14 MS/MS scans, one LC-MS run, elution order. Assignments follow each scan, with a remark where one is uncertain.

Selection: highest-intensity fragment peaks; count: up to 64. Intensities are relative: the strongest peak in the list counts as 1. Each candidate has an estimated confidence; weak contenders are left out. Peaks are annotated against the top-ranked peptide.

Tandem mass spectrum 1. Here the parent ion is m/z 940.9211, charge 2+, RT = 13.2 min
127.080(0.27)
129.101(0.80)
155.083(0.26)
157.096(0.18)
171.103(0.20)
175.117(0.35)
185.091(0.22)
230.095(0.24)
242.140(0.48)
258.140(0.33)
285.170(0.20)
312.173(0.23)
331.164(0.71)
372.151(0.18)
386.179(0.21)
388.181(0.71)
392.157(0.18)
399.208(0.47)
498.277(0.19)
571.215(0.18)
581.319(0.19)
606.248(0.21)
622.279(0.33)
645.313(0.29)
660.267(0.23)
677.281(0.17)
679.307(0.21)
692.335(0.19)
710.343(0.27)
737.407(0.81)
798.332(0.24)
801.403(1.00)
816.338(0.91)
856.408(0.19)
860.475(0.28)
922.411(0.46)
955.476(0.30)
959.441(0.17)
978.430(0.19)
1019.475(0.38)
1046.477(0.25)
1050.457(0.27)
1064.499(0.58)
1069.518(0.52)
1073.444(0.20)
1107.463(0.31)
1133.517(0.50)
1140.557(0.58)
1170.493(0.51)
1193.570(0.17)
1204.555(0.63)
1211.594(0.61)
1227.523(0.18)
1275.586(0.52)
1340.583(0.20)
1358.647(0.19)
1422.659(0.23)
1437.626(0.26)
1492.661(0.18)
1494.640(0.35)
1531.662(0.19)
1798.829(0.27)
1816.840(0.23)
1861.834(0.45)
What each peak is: y1 at 175.117, y2 at 312.173, b4 at 372.151, y3 at 399.208, y4 at 498.277, b6 at 606.248, y5 at 645.313, b7-NH3 at 660.267, b7 at 677.281, y7-CH4SO at 737.407, y7 at 801.403, y8-CH4SO at 955.476, y8 at 1019.475, y9-CH4SO at 1069.518, y9 at 1133.517, y10-CH4SO at 1140.557, y10 at 1204.555, y11-CH4SO at 1211.594, y11 at 1275.586, y12 at 1422.659, y13-NH3 at 1492.661
Putative peptide: AANDSFAANW(diox)GVM(ox)VSHR (confidence 90%)
Modified residues: dioxidation on W10 and oxidation on M13
Precursor mass error: +0.3 ppm
Neutral mass: 1879.828 Da
Order not shown by the fragments: A1-D4, G11-V12

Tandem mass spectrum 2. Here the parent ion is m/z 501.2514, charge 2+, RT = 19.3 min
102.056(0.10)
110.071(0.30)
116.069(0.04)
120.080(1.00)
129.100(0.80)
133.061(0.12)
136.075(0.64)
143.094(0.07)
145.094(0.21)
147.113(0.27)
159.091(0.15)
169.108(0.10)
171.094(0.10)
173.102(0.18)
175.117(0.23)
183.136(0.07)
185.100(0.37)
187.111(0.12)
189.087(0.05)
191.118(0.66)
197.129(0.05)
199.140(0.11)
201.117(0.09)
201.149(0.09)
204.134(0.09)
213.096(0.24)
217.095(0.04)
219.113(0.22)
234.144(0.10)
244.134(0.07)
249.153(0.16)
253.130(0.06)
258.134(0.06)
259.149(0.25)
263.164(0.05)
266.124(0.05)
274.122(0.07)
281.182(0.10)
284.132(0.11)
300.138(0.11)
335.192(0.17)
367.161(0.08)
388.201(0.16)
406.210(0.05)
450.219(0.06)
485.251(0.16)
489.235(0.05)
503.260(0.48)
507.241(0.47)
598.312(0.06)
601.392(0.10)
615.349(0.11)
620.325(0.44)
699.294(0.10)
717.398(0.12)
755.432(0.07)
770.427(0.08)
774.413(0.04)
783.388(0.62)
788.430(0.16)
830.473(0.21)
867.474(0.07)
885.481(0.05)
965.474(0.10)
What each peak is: imm F at 120.080, imm Y at 136.075, y1 at 147.113, internal-TS at 189.087, a2 at 191.118, b2 at 219.113, y2 at 234.144, y3 at 335.192, y4 at 450.219, y5-H2O at 489.235, y5 at 507.241, y6 at 620.325, y7 at 783.388
Putative peptide: AFYLGDTSK (confidence 99%)
Modified residues: none
Precursor mass error: +1.7 ppm
Neutral mass: 1000.488 Da
Order not shown by the fragments: A1-F2

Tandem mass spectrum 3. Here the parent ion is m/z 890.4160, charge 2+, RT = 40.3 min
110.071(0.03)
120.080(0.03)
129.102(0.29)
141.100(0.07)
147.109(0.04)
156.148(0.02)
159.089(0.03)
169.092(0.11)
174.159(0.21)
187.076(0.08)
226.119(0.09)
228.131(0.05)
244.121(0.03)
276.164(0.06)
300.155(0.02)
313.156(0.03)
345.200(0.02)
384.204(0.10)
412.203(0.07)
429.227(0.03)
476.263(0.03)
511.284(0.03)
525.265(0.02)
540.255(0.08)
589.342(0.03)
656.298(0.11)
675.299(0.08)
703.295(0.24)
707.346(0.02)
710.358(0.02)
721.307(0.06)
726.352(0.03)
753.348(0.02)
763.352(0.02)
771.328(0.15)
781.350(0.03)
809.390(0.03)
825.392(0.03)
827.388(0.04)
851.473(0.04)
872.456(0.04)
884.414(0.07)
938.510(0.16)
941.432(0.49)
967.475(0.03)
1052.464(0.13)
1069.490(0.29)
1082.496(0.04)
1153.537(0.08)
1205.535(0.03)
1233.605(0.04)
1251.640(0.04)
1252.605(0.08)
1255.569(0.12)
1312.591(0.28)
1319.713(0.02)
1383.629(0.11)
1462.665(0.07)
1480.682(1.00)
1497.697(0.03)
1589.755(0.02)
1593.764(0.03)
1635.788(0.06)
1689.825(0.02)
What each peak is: imm W at 159.089, internal-PAG at 226.119, y2 at 276.164, b3 at 300.155, b6 at 525.265, internal-PAGWQ at 540.255, y6 at 656.298, y7 at 771.328, y8 at 884.414, y9 at 941.432, y10-NH3 at 1052.464, y10 at 1069.490, y11 at 1255.569, y12 at 1312.591, y13 at 1383.629, y14-H2O at 1462.665, y14 at 1480.682, y15 at 1593.764
Putative peptide: EGIPAGWQGLDN(-nh3)GPETR (confidence 70%); alternatively anything else (confidence 30%)
Neutral mass: 1778.817 Da

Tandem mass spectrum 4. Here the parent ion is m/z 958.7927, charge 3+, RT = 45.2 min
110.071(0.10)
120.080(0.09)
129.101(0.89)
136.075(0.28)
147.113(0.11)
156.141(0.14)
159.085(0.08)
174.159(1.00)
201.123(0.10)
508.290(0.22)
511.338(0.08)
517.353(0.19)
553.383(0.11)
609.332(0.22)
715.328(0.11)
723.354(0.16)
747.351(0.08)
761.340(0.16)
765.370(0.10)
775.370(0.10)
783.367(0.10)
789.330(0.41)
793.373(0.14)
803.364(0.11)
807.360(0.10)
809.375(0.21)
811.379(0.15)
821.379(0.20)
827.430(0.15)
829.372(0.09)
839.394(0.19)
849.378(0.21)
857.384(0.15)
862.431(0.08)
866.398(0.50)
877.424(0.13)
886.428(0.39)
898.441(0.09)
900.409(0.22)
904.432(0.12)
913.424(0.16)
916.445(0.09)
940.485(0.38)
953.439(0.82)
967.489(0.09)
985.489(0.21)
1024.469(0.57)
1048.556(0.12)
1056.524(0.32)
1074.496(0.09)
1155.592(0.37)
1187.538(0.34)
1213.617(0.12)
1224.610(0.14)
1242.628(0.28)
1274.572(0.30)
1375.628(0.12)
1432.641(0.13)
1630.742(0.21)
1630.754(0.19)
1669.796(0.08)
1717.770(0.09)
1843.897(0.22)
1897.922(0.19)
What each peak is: imm H at 110.071, imm F at 120.080, imm Y at 136.075, y4 at 508.290, b7 at 723.354, y16-NH3^2 at 807.360, y7 at 809.375, y8-NH3 at 849.378, y8 at 866.398, b8 at 886.428, y18-NH3^2 at 900.409, b18-NH3^2 at 916.445, y9 at 953.439, b9-H2O at 967.489, b9 at 985.489, y10 at 1024.469, b10 at 1056.524, b11 at 1155.592, y11 at 1187.538, b12-H2O at 1224.610, b12 at 1242.628, y12 at 1274.572, y13 at 1375.628, y14 at 1432.641, y16 at 1630.742, y17 at 1717.770
Putative peptide: GHFGPLNYVAVSPTGTSYASGGEDGYIR picked at isotope +2 (confidence 99%)
Modified residues: none
Neutral mass: 2873.356 Da (M+2 peak)
Order not shown by the fragments: G1-N7, P13-T14, G22-D24, G25-R28

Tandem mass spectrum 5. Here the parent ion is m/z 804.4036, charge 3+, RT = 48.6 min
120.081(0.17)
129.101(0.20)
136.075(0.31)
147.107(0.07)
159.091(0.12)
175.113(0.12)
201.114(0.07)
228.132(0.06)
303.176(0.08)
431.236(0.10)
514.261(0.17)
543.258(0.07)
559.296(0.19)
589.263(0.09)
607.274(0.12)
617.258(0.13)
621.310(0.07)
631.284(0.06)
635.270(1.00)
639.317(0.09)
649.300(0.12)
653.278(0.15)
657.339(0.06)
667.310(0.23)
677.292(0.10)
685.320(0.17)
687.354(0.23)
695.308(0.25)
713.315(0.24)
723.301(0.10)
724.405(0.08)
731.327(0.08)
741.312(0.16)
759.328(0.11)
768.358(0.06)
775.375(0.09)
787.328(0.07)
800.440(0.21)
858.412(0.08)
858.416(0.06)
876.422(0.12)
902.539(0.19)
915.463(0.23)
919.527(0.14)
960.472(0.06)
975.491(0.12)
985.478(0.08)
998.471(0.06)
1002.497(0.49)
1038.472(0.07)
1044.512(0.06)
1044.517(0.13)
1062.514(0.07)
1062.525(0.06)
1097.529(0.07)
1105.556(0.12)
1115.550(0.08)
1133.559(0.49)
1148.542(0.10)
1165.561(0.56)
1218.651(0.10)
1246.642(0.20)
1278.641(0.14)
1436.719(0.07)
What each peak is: imm F at 120.081, imm Y at 136.075, y2 at 303.176, y3 at 431.236, b4 at 514.261, y4 at 559.296, y5 at 687.354, b6 at 775.375, y6 at 800.440, b7-H2O at 858.412, b7 at 876.422, y7 at 915.463, b8 at 975.491, y8-NH3 at 985.478, y17-NH3^2 at 998.471, y8 at 1002.497, b9-H2O at 1044.512, y18-H2O^2 at 1062.514, b9 at 1062.525, b10-H2O at 1115.550, b10 at 1133.559, y9-NH3 at 1148.542, y9 at 1165.561, a11 at 1218.651, b11 at 1246.642, y10 at 1278.641, y12 at 1436.719
Putative peptide: LREN(deam)NFTVSAIYSDLQQQQR (confidence 90%); alternatively LRENN(deam)FTVSAIYSDLQQQQR (confidence 5%)
The fragments leave the site open.
Modified residues: deamidation on N4
Precursor mass error: +0.5 ppm
Neutral mass: 2410.189 Da
Order not shown by the fragments: L1-N4, N5-F6, Q19-R20

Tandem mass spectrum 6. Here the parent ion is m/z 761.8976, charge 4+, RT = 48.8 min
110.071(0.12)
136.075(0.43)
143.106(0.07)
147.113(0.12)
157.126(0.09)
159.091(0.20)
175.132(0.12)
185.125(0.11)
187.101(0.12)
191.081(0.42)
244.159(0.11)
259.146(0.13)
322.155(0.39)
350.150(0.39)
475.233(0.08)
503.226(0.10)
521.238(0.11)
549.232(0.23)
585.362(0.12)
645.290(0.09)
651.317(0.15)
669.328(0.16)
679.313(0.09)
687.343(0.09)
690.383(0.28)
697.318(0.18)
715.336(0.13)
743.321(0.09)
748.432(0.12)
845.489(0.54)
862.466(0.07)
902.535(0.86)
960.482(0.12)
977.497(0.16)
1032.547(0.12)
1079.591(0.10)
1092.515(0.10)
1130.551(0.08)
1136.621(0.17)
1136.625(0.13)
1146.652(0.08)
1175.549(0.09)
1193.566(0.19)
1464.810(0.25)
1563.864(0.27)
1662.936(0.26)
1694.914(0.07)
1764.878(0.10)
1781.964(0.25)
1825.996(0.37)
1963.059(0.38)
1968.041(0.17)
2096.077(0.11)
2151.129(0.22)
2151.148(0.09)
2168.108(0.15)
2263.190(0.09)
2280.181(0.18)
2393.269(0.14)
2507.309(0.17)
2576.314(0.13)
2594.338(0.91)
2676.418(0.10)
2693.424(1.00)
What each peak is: imm H at 110.071, imm Y at 136.075, imm W at 159.091, a2 at 322.155, b2 at 350.150, y6 at 748.432, y7 at 845.489, y19^2 at 1032.547, y9 at 1079.591, y10 at 1136.621, y14 at 1464.810, y15 at 1563.864, y16 at 1662.936, y17 at 1825.996, y18 at 1963.059, y20 at 2151.129, y21 at 2280.181, y22 at 2393.269, y23 at 2507.309, y24-H2O at 2576.314, y24 at 2594.338, y25 at 2693.424
Putative peptide: YWVSNLESTHYVVGSAIGPHPYPTLVR picked at isotope +2 (confidence 95%)
Modified residues: none
Neutral mass: 3043.561 Da (M+2 peak)
Order not shown by the fragments: Y1-W2, G14-I17, P19-H20, Y22-R27

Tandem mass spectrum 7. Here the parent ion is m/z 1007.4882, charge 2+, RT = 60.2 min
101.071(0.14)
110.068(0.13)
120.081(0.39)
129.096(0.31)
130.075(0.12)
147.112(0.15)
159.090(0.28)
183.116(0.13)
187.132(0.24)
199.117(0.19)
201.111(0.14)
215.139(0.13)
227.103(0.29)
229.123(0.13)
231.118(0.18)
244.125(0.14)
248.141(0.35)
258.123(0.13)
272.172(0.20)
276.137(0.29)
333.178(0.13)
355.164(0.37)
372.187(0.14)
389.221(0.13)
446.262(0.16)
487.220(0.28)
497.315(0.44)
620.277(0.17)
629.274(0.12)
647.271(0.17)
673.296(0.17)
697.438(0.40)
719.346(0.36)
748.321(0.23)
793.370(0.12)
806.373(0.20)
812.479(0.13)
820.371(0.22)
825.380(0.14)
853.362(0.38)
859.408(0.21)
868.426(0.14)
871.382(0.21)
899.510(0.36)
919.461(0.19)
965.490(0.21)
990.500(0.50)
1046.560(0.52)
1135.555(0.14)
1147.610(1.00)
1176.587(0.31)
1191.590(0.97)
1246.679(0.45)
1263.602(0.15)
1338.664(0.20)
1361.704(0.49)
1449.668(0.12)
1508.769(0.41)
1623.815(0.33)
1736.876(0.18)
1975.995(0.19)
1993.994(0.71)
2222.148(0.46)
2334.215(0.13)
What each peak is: imm Q at 101.071, imm F at 120.081, imm W at 159.090, b6 at 620.277, b7 at 719.346, b8 at 806.373, y8-H2O at 820.371, b17-H2O^2 at 859.408, b9 at 919.461, b10 at 990.500, b11 at 1176.587, b12 at 1263.602, b14 at 1449.668
Putative peptide: AQDPHAVSLAWSADGQTLF (confidence 90%)
Modified residues: none
Precursor mass error: +1.3 ppm
Neutral mass: 2012.962 Da
Order not shown by the fragments: A1-A6, A13-D14, G15-F19

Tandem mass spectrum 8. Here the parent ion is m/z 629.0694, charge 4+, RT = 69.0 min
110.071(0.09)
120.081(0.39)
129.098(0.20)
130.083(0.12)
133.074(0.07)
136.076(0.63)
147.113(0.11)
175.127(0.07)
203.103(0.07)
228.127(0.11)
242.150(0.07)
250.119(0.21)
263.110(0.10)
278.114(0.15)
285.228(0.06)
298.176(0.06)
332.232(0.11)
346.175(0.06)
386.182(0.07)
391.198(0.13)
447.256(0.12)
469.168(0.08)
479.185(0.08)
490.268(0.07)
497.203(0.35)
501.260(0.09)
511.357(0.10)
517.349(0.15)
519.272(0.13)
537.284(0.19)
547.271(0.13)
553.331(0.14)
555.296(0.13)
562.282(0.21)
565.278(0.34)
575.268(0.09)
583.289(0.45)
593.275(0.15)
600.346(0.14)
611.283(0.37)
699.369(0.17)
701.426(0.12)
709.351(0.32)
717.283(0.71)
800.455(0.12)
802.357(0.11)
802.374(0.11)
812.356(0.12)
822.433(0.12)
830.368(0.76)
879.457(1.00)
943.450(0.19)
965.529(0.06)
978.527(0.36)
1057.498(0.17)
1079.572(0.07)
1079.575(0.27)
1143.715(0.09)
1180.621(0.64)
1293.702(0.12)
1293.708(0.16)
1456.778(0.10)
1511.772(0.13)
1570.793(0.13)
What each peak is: imm H at 110.071, imm F at 120.081, imm Y at 136.076, y1 at 147.113, internal-TT at 203.103, internal-NY-CO at 250.119, internal-NY at 278.114, y3 at 332.232, y6-H2O^2 at 346.175, b3 at 386.182, internal-LNY at 391.198, y4 at 447.256, internal-HDTD at 469.168, y5 at 562.282, y6 at 709.351, b6 at 717.283, a7 at 802.374, b7-H2O at 812.356, y7 at 822.433, b7 at 830.368, y8 at 879.457, b8 at 943.450, y9 at 978.527, b9 at 1057.498, y10 at 1079.572, y11 at 1180.621, y12 at 1293.708, y13 at 1456.778
Putative peptide: FTHDTDILNYLTTVGLFDDGKK (confidence 99%)
Modified residues: none
Precursor mass error: -0.0 ppm
Neutral mass: 2512.248 Da
Order not shown by the fragments: F1-H3, D4-D6, G20-K21

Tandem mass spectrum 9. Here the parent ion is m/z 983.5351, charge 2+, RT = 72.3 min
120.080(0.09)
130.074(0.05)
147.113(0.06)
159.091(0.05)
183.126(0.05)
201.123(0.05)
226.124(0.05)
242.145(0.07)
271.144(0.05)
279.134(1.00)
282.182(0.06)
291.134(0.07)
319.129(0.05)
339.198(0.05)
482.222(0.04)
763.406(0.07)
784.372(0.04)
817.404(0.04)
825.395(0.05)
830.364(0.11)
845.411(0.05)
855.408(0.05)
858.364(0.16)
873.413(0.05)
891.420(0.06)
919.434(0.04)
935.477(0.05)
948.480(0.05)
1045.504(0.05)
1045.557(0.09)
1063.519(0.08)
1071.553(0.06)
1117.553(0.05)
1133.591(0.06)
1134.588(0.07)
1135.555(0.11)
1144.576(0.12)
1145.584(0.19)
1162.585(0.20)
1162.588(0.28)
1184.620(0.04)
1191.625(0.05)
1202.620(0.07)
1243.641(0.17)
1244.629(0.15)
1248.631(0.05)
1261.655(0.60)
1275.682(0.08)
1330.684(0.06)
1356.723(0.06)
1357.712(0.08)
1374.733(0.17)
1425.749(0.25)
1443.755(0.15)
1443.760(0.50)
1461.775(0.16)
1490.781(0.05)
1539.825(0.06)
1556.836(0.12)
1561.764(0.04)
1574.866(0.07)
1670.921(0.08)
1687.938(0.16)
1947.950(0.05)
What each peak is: internal-IS at 201.123, y2 at 279.134, b5-NH3 at 482.222, b10-H2O at 1045.504, b10 at 1063.519, a11 at 1134.588, b11-H2O at 1144.576, b11 at 1162.585, b12-H2O at 1243.641, b12-NH3 at 1244.629, b12 at 1261.655, b13-H2O at 1356.723, b13-NH3 at 1357.712, b13 at 1374.733, b14-H2O at 1443.760, b14 at 1461.775, b15-H2O at 1556.836, b15 at 1574.866, b16-NH3 at 1670.921, b16 at 1687.938
Putative peptide: QLDAALAQHDVVISLIPY (confidence 90%)
Modified residues: none
Precursor mass error: -0.8 ppm
Neutral mass: 1965.056 Da
Order not shown by the fragments: Q1-D10, P17-Y18

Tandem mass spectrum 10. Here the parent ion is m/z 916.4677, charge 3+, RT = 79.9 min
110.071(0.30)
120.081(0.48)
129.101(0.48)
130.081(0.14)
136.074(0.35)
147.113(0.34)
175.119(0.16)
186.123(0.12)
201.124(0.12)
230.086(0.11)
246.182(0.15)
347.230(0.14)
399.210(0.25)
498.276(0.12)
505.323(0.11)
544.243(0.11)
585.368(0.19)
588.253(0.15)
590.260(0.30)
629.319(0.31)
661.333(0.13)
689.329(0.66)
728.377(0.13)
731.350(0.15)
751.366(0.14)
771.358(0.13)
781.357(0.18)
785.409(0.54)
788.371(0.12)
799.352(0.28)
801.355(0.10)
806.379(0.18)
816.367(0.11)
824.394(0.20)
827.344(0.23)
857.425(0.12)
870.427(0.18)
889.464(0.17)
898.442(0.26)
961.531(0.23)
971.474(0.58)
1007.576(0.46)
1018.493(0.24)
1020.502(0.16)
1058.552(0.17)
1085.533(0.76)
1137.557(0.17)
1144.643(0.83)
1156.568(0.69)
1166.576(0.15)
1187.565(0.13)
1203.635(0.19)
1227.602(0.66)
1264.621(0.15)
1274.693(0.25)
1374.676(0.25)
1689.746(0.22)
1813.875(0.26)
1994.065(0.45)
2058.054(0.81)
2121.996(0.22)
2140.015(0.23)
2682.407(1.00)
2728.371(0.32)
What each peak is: imm H at 110.071, imm F at 120.081, y1-H2O at 129.101, y1 at 147.113, b2 at 186.123, y2 at 246.182, y3 at 347.230, internal-PADLM(ox) at 544.243, b6 at 590.260, a7 at 661.333, b7 at 689.329, b9 at 857.425, y9 at 1007.576, b11 at 1085.533, y10 at 1144.643, y18-CH4SO at 1994.065, y18 at 2058.054, b20-H2O at 2121.996, b20 at 2140.015
Putative peptide: KGSMADVPADLM(ox)EQIHGLETLFTVK picked at isotope +1 (confidence 90%)
Modified residues: oxidation on M12
Neutral mass: 2746.381 Da (M+1 peak)
Order not shown by the fragments: K1-G2, S3-D6, P8-A9, D10-L11, M12-I15, G17-T20, L21-F22

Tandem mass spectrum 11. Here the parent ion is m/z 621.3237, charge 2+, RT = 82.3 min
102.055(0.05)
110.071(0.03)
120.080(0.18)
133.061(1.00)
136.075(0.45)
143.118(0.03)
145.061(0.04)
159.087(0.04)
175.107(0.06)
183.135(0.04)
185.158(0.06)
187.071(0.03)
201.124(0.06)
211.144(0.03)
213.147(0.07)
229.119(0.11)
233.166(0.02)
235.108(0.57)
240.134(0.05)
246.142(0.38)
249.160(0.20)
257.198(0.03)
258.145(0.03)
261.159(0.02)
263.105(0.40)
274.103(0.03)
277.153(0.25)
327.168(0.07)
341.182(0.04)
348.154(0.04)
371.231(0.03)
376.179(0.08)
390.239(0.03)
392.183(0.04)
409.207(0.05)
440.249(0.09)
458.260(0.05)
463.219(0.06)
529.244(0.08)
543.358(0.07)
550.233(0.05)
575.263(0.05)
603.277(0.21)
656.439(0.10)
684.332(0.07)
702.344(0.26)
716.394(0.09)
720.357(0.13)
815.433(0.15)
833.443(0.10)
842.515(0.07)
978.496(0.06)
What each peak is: imm F at 120.080, y1 at 133.061, imm Y at 136.075, internal-SG at 145.061, internal-LS at 201.124, y2-NH3 at 229.119, internal-FL-CO at 233.166, a2 at 235.108, internal-LSG-H2O at 240.134, y2 at 246.142, internal-LY-CO at 249.160, internal-LSG at 258.145, internal-FL at 261.159, b2 at 263.105, internal-LY at 277.153, internal-GTVL at 371.231, b3 at 376.179, internal-LYL at 390.239, y3-NH3 at 392.183, y3 at 409.207, b4 at 463.219, b6-H2O at 603.277, b7-H2O at 702.344, b7 at 720.357, b8-H2O at 815.433, b8 at 833.443, b9-H2O at 978.496
Putative peptide: DFLSGTVLYLN (confidence 99%)
Modified residues: none
Precursor mass error: -0.9 ppm
Neutral mass: 1240.633 Da
Order not shown by the fragments: D1-F2, G5-V7

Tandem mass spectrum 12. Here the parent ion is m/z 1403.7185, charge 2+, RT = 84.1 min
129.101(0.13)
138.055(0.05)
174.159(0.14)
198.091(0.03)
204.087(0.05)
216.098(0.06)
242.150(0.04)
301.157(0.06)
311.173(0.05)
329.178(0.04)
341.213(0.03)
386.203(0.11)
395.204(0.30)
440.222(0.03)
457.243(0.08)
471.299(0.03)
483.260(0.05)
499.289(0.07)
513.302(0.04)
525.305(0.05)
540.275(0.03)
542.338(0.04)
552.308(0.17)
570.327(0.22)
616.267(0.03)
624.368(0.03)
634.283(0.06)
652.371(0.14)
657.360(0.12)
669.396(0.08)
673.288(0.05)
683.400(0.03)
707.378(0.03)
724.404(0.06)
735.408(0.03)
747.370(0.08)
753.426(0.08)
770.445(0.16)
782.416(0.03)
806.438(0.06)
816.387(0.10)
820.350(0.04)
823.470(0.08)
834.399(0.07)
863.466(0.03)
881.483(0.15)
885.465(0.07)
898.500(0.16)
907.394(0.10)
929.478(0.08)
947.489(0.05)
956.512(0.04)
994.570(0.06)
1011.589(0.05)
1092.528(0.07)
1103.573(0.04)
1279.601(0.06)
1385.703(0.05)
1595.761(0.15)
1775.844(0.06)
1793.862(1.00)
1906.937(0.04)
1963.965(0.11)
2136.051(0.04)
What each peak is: b2-H2O at 198.091, b2 at 216.098, internal-GLA at 242.150, b3-H2O at 311.173, b3 at 329.178, b4 at 386.203, y3 at 395.204, b5 at 499.289, b6-H2O at 552.308, b6 at 570.327, b7-NH3 at 652.371, b7 at 669.396, y5 at 673.288, b8-NH3 at 753.426, b8 at 770.445, y6 at 820.350, b9-H2O at 823.470, b10-NH3 at 881.483, b10 at 898.500, y7 at 907.394, b11-NH3 at 994.570, b11 at 1011.589, y11 at 1279.601, y16-NH3 at 1775.844
Putative peptide: NTIGLAVTAGIPTPAFSTALSFYDGYR picked at isotope +3 (confidence 99%)
Modified residues: none
Neutral mass: 2805.422 Da (M+3 peak)
Order not shown by the fragments: N1-T2, A9-G10, P12-F16, S17-L20, Y23-D24, G25-R27

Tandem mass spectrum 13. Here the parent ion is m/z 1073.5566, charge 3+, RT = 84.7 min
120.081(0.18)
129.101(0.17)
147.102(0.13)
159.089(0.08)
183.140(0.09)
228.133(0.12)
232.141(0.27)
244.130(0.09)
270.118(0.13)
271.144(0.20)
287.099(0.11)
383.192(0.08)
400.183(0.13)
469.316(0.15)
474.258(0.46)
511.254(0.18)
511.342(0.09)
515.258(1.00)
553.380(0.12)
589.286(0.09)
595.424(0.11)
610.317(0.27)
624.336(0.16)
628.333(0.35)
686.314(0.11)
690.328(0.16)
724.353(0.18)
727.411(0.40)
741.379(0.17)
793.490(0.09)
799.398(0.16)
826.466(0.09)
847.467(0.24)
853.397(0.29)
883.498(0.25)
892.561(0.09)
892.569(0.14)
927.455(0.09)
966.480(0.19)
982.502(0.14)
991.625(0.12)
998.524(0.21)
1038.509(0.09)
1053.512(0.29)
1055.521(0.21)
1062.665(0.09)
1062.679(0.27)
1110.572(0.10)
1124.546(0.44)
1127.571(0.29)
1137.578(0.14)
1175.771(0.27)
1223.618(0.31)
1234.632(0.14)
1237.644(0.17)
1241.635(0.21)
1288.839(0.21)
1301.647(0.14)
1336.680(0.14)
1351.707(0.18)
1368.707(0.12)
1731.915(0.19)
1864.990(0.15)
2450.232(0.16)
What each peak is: y2 at 232.141, b3 at 287.099, internal-PGDI at 383.192, b4 at 400.183, y5 at 515.258, internal-PGDILQ at 624.336, y7 at 727.411, y9 at 883.498, y10 at 998.524, y11 at 1127.571, y12-NH3 at 1223.618, y13 at 1368.707
Putative peptide: DGNLVEVPSNEVVPGDILQLEDGVVIPADGR picked at isotope +3 (confidence 90%)
Modified residues: none
Neutral mass: 3217.648 Da (M+3 peak)
Order not shown by the fragments: D1-N3, V5-L18, Q19-L20, G23-V24, V25-I26, P27-D29, G30-R31

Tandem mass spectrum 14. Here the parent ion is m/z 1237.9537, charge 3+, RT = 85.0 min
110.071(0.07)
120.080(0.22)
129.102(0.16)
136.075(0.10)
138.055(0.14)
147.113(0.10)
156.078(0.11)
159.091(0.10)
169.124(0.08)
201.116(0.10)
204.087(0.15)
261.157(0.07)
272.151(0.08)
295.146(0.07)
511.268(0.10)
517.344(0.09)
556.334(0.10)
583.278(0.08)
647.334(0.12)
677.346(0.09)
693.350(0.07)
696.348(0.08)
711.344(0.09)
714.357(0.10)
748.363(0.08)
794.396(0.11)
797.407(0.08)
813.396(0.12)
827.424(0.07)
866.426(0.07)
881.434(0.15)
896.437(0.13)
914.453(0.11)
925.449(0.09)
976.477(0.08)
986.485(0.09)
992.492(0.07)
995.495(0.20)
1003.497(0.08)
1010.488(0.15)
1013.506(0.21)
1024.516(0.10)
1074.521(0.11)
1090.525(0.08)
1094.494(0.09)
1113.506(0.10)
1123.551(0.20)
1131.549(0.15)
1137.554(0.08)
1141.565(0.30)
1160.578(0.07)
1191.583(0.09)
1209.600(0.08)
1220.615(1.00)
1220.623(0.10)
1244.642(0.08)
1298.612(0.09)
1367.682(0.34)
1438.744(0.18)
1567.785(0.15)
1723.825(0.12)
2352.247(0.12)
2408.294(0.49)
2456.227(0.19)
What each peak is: imm F at 120.080, y1-H2O at 129.102, y1 at 147.113, b2 at 295.146, y6 at 647.334, y13-NH3^2 at 711.344, y7 at 794.396, b8 at 813.396, y8 at 881.434, b9-H2O at 896.437, b9 at 914.453, b10-H2O at 995.495, y9 at 1010.488, b10 at 1013.506, y10 at 1123.551, b11 at 1141.565, y11 at 1220.615, y12 at 1367.682, y13 at 1438.744, y14 at 1567.785, b17-H2O at 1723.825
Putative peptide: FFVSGGFATVQPDSTLSITSVEAFPLESFSAENVK picked at isotope +3 (confidence 90%)
Modified residues: none
Neutral mass: 3710.839 Da (M+3 peak)
Order not shown by the fragments: V3-A8, P12-V21, S30-V34

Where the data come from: Proteolysis was carried out with trypsin.